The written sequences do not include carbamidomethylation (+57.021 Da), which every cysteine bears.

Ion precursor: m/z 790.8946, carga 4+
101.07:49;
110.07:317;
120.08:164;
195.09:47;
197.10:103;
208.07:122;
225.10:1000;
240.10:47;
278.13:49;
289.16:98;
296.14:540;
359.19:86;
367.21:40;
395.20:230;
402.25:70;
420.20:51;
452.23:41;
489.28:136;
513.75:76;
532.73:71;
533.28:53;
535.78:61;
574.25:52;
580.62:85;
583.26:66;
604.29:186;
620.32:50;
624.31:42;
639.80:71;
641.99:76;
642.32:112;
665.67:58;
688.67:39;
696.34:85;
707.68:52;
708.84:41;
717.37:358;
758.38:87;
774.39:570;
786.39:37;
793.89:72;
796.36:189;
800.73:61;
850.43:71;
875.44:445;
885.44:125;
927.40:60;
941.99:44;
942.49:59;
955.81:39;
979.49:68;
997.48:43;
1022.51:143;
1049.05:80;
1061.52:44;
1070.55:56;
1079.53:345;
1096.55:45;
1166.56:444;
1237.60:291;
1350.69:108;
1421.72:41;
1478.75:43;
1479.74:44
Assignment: SHAVGTAGDMHTLLPGHGALASGFTGPMSLGGR, high, 99%
Error: +4.8 ppm
Bonds covered: 25 of 32
From protein: Transcription factor E2-alpha (TCF3, P15923)
Protein's organism: Homo sapiens
Ion assignments:
101.07:49 <?>;
110.07:317 <imm. H>;
120.08:164 <imm. F>;
195.09:47 <int. GH>;
197.10:103 <a2+>;
208.07:122 <?>;
225.10:1000 <b2+>;
240.10:47 <?>;
278.13:49 <b3-H2O+>;
289.16:98 <y3+>;
296.14:540 <b3+>;
359.19:86 <y7++>;
367.21:40 <a4+>;
395.20:230 <b4+>;
402.25:70 <y4+>;
420.20:51 <int. PGHGA>;
452.23:41 <b5+>;
489.28:136 <y5+>;
513.75:76 <?>;
532.73:71 <b11++>;
533.28:53 <int. PGHGAL>;
535.78:61 <?>;
574.25:52 <b12-H2O++>;
580.62:85 <b18+++>;
583.26:66 <b12++>;
604.29:186 <b19+++>;
620.32:50 <y6+>;
624.31:42 <b7+>;
639.80:71 <b13++>;
641.99:76 <b20+++>;
642.32:112 <b20+++ isotope>;
665.67:58 <b21+++>;
688.67:39 <?>;
696.34:85 <b14++>;
707.68:52 <?>;
708.84:41 <?>;
717.37:358 <y7+>;
758.38:87 <?>;
774.39:570 <y8+>;
786.39:37 <parent-H2O++++>;
793.89:72 <?>;
796.36:189 <b9+>;
800.73:61 <?>;
850.43:71 <?>;
875.44:445 <y9+>;
885.44:125 <y19++>;
927.40:60 <b10+>;
941.99:44 <y20++>;
942.49:59 <y20++ isotope>;
955.81:39 <y30+++>;
979.49:68 <y31+++>;
997.48:43 <?>;
1022.51:143 <y10+>;
1049.05:80 <y22++>;
1061.52:44 <y11-H2O+>;
1070.55:56 <?>;
1079.53:345 <y11+>;
1096.55:45 <?>;
1166.56:444 <y12+>;
1237.60:291 <y13+>;
1350.69:108 <y14+>;
1421.72:41 <y15+>;
1478.75:43 <y16+>;
1479.74:44 <y16+ isotope>

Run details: Species sampled: Homo sapiens. Sample details: strain: U2OS; material: cells; method: Q Exactive HF. The peptides come from proteins digested with trypsin. Precursors were fragmented using HCD.